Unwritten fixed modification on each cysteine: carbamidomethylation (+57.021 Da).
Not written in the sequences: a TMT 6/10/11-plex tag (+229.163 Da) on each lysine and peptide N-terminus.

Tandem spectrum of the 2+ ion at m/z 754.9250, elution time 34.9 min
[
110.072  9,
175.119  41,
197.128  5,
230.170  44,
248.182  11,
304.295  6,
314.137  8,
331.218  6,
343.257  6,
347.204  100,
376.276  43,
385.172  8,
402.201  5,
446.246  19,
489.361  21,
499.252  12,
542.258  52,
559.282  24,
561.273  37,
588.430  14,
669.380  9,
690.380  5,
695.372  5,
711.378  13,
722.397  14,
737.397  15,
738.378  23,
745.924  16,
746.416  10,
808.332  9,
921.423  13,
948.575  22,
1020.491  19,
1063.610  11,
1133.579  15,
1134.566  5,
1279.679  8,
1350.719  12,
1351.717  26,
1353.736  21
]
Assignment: TDDSCIVLK
Confidence in the match: almost certain, 99%
Close rivals: none found
Formula: C59[13C]8H115N13[15N]2O21S; Calculated monoisotopic mass: 1507.8322 Da; Precursor error: +2.2 ppm; Cleavages seen: 7 of 8; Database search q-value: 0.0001; Observed mass: 1507.835 Da; Order taken from the database: S4-C5
Peak labels:
cleaved tag: 230.170
b1: 331.218
y1: 376.276
b2: 446.246
y2: 489.361
b3: 561.273
y3: 588.430
p-H2O²⁺: 745.924
p-NH3²⁺: 746.416
b5: 808.332
b6: 921.423
y6: 948.575
b7: 1020.491
y7: 1063.610
b8: 1133.579

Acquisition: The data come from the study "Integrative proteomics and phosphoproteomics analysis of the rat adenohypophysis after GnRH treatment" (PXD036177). In terms of species, the sample is from Rattus norvegicus. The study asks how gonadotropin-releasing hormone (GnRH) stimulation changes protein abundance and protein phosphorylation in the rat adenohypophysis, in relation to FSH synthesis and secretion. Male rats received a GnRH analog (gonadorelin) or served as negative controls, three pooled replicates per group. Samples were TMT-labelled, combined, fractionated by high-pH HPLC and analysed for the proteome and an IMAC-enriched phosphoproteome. Recorded for this sample: material: adenohypophysis; multiplexed conditions: negative control and GnRH (gonadorelin) treated. The proteins underwent trypsin digestion. Instrument: Q Exactive HF; fragmentation: HCD.